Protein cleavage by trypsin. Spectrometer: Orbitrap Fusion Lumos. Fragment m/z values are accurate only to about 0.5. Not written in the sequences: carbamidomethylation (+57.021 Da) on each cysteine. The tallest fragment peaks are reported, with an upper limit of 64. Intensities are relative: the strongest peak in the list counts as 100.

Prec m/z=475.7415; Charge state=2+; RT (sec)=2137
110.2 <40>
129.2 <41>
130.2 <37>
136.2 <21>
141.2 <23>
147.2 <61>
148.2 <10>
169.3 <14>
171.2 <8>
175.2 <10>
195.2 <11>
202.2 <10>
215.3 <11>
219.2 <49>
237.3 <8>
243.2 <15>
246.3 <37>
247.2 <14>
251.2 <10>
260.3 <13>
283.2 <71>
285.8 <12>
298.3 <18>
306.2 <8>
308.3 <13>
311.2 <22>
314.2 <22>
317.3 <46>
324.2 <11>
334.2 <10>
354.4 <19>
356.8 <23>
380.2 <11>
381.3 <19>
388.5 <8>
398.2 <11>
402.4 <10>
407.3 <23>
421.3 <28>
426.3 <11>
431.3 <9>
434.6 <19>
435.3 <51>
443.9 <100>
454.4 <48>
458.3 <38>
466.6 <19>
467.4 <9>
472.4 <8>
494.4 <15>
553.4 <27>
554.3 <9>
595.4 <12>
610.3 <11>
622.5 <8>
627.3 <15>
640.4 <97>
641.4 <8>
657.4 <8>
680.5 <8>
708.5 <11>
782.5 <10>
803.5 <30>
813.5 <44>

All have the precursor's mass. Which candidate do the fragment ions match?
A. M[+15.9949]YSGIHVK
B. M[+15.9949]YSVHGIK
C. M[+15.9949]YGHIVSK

Candidate B. The b and y ions that match come to 8 for A, 10 for B and 5 for C.

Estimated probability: 99%
Matched peaks: 147.2 is y1; 260.3 is y2; 317.3 is y3; 454.4 is y4; 553.4 is y5; 640.4 is y6; 803.5 is y7; 402.4 is y7^2; 311.2 is b2; 398.2 is b3; 129.2 is y1-H2O; 243.2 is y2-NH3; 622.5 is y6-H2O; 380.2 is b3-H2O; 283.2 is a2; 110.2 is immonium H; 136.2 is immonium Y; 554.3 is y5 iso1; 641.4 is y6 iso1